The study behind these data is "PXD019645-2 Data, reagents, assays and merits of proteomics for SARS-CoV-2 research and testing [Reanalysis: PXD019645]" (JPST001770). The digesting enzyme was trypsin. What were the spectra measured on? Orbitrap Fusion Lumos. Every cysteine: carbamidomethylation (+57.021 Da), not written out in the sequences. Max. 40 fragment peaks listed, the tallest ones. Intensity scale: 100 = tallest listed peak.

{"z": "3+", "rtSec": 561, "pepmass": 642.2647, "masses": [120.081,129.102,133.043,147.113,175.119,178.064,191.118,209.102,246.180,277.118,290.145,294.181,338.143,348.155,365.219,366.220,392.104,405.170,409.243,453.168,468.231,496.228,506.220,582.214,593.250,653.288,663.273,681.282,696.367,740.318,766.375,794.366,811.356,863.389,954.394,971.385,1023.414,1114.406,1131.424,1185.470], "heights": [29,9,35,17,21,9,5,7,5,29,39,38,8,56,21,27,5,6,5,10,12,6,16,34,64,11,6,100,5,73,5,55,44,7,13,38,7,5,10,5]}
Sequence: AHEDEVLCCAFSTDDR
Est. probability: 0.99
Close rivals: n/a
Formula: C77H117N23O31S2
Monoisotopic mass: 1923.7727 Da
Mass error: -0.2 ppm
Bonds covered: 14 of 15
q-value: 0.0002
Residues the ladder does not order: A1-H2
Annotation:
m/z 175.119: y1
m/z 290.145: y2
m/z 405.170: y3
m/z 506.220: y4
m/z 593.250: y5
m/z 740.318: y6
m/z 811.356: y7
m/z 971.385: y8
m/z 1131.424: y9
m/z 209.102: b2
m/z 338.143: b3
m/z 453.168: b4
m/z 582.214: b5
m/z 681.282: b6
m/z 794.366: b7
m/z 954.394: b8
m/z 1185.470: b10
m/z 663.273: b6-H2O
m/z 653.288: a6
m/z 766.375: a7
m/z 392.104: internal CCA
m/z 120.081: imm F
m/z 133.043: imm C(cam)